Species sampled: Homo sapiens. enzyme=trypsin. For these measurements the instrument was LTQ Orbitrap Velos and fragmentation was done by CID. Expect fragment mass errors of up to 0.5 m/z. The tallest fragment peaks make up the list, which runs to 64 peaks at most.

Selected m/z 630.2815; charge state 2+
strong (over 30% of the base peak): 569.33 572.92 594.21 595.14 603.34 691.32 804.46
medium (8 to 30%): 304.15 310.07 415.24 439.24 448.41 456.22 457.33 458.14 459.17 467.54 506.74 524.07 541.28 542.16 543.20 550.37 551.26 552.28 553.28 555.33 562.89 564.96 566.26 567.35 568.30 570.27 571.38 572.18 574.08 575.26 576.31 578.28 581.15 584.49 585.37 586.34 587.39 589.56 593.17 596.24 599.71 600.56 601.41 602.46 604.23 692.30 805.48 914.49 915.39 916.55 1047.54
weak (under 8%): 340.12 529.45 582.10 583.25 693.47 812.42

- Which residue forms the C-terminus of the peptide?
  K, that is, lysine.

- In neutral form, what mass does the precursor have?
  Evaluating 2 × (m/z − 1.00728) gives 1258.548 Da.

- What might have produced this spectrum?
  #1 DPDQLY(+79.97)STLK (0.98)

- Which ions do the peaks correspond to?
    310.07 b3-H2O
  439.24 b4-NH3
  448.41 y4
  456.22 b4
  551.26 b5-H2O
  569.33 b5
  570.27 b5+i
  572.92 y9^2
  691.32 y5
  692.30 y5+i
  804.46 y6
  805.48 y6+i
  812.42 b6
  914.49 y7-H2O
  1047.54 y8

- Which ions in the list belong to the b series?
  b4, b5 and b6.

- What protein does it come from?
  Histone acetyltransferase KAT2B (KAT2B, Q92831), residues 724 to 733.